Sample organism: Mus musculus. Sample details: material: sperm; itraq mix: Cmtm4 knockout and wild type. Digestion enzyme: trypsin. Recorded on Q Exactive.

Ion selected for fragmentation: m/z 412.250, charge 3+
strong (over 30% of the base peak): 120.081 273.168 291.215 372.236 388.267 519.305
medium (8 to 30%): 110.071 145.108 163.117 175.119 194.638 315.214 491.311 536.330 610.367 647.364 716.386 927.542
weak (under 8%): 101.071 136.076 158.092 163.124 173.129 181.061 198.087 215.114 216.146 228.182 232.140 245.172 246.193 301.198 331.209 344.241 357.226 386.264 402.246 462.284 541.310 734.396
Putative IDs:
1. [iTRAQ4plex]-QVFQSLPK[iTRAQ4plex] - firm, 99%
Modifications: an iTRAQ 4-plex tag on the N-terminus and an iTRAQ 4-plex tag on K8; Theoretical neutral mass: 1233.7325 Da; Explained intensity: 70%; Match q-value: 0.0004; Precursor neutral mass: 1233.728 Da; Order not shown by the fragments: none
Marked peaks: immonium Q (101.071), immonium F (120.081), whole tag (145.108), y2(2+) (194.638), a1 (245.172), b1 (273.168), y1 (291.215), a2 (344.241), b2 (372.236), y2 (388.267), a3 (491.311), b3 (519.305), b4 (647.364), b5-18 (716.386), b5 (734.396)